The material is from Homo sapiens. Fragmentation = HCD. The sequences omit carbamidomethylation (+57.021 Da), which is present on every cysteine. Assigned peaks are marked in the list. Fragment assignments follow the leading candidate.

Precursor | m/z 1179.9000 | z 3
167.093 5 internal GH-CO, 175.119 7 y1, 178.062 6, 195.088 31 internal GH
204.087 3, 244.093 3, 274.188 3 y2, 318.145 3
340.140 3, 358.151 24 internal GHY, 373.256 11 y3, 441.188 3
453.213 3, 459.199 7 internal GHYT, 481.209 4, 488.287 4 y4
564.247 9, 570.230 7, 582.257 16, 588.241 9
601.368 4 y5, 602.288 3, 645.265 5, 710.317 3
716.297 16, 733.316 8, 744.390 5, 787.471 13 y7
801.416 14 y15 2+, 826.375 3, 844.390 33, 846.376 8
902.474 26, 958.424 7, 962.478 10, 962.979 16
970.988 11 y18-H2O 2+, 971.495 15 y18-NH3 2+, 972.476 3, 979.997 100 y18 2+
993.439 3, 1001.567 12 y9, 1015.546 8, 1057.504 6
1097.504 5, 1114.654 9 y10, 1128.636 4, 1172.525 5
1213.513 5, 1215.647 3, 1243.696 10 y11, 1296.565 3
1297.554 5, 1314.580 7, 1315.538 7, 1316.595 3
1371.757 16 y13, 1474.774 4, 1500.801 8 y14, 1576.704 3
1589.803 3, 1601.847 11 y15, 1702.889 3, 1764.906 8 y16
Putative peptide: N(+0.98)FVFGQSGAGNNWAKGHYTEGAELVDSVLDVVR 0.30; alternatively NFVFGQSGAGN(+0.98)NWAKGHYTEGAELVDSVLDVVR 0.20; alternatively NFVFGQ(+0.98)SGAGNNWAKGHYTEGAELVDSVLDVVR 0.15; alternatively NFVFGQSGAGNN(+0.98)WAKGHYTEGAELVDSVLDVVR 0.15; alternatively anything else 0.20
Same sequence; the site is what is uncertain.
Observed mass: 3536.678 Da